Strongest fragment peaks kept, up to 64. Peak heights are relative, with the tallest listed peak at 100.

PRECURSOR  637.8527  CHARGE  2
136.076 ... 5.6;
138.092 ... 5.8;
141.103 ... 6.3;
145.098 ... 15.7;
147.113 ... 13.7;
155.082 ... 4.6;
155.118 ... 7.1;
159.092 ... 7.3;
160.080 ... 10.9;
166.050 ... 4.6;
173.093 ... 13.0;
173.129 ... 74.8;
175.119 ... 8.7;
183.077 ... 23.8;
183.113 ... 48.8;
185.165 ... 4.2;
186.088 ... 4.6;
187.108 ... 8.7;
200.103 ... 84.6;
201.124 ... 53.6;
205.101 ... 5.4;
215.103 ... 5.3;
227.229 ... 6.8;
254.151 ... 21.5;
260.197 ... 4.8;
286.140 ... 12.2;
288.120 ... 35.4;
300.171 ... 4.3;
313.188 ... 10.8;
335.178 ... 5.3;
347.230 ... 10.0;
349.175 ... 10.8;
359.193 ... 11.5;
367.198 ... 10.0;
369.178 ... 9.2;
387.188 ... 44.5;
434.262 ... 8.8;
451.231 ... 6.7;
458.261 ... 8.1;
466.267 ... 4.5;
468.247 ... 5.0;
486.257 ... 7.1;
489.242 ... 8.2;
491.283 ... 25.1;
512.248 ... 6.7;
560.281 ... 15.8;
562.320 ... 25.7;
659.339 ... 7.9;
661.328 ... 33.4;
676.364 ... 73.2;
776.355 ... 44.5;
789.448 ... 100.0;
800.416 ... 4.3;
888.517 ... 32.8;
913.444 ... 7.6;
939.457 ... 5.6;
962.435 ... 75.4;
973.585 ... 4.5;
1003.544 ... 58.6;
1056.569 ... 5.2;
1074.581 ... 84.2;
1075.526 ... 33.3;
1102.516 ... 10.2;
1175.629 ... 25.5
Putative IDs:
1. VTADVINAGSSLK - 99%
Calculated monoisotopic mass: 1273.6878 Da
Precursor mass error: +2.4 ppm
Bonds covered: 12 of 12
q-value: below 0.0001
Protein's organism: Danio rerio
Neutral mass: 1273.691 Da
Stretches of unproven order: none
Explained peaks: 145.098 = int. TA-28 | 147.113 = y1 | 155.082 = int. TA-18 | 173.093 = int. TA | 173.129 = a2 | 183.113 = b2-18 | 186.088 = int. NA | 187.108 = int. DV-28 | 201.124 = b2 | 215.103 = int. DV | 254.151 = b3-18 | 260.197 = y2 | 286.140 = int. ADV | 288.120 = int. TAD | 347.230 = y3 | 359.193 = a4 | 369.178 = b4-18 | 387.188 = b4 | 434.262 = y4 | 458.261 = a5 | 468.247 = b5-18 | 486.257 = b5 | 491.283 = y5 | 562.320 = y6 | 659.339 = y7-17 | 676.364 = y7 | 789.448 = y8 | 888.517 = y9 | 1003.544 = y10 | 1056.569 = y11-18 | 1074.581 = y11 | 1175.629 = y12

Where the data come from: The sample material stems from Danio rerio. The proteins had been digested by trypsin. Peptides were fragmented with HCD.